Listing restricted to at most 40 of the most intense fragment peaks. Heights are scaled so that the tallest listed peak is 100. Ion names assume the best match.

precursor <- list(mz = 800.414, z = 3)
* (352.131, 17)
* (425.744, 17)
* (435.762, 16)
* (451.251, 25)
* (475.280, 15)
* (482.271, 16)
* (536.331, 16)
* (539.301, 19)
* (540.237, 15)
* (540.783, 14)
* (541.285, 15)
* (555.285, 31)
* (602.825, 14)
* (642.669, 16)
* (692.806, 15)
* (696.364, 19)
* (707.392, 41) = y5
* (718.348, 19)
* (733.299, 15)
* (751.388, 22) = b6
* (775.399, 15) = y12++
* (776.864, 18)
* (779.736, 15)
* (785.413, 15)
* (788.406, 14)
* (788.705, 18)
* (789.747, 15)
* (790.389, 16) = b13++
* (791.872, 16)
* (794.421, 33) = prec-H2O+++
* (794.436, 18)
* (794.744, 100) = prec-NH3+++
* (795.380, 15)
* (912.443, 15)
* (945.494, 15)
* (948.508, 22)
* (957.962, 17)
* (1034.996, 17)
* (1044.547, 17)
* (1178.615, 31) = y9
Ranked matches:
#1 [Carbamidomethyl]-QKHTQAVEELTEQLEQFKR, less likely, 25%
#2 QKH[Carbamidomethyl]TQAVEELTEQLEQFKR, less likely, 5%
#3 something unlisted, more likely than not, 70%
Same sequence; the site is what is uncertain.

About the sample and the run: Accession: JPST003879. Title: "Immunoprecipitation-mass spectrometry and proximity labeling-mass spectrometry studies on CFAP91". Species: Mus musculus. Conditions of this sample: method: nanoLC-MS/MS, timsTOF Pro. Digest: trypsin.